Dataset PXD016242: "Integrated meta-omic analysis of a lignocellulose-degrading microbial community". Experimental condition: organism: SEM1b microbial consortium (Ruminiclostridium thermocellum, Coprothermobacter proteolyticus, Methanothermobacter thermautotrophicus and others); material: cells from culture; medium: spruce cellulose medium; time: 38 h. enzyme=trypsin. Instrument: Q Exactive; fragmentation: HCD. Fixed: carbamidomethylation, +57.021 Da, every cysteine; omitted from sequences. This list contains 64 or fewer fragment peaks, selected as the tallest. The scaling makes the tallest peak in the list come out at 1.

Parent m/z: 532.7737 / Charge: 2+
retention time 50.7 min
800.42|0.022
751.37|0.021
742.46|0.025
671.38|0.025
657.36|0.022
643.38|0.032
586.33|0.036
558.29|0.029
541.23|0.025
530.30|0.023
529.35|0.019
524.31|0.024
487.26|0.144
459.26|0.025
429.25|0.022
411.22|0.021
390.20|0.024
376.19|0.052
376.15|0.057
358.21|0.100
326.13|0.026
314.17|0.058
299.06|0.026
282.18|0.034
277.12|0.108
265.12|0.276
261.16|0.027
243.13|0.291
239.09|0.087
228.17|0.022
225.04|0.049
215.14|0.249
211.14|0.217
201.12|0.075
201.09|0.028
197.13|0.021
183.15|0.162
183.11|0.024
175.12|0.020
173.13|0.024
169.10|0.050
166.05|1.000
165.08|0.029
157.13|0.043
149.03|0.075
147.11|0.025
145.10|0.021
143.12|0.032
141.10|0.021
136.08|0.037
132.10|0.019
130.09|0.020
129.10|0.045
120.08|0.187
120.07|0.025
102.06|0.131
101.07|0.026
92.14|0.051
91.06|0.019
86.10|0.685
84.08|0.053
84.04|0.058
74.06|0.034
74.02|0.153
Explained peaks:
ion	m/z
y1+ +M(+15.99)	166.05
y2+ +V	265.12
y4+ +FE	541.23
y6+ +PL	751.37
b2+ +LE	243.13
b3+ +A	314.17
b4+ +P	411.22
b5+ +L	524.31
b6+ +F	671.38
b7+ +E	800.42
y2-CH4SO+	201.12
y3-H2O+	376.15
a2+	215.14
a6+	643.38
internal-AP-CO	141.10
internal-AP	169.10
internal-PL-CO	183.15
internal-EA	201.09
internal-PL	211.14
internal-LF	261.16
internal-FE	277.12
internal-APL	282.18
internal-PLF	358.21
internal-FEV	376.19
internal-LFE	390.20
internal-APLF	429.25
internal-PLFE	487.26
internal-PLFEV	586.33
imm. E-H2O	84.04
imm. L/I	86.10
imm. E	102.06
imm. F	120.08
Best match: LEAPLFEVM(+15.99)
ID confidence: 0.99
Explained intensity: 79%
Protein: Peptidase M24 (Cthe_0848, A3DDQ4)
Position in protein: 66-74
Residues the ladder does not order: L1-E2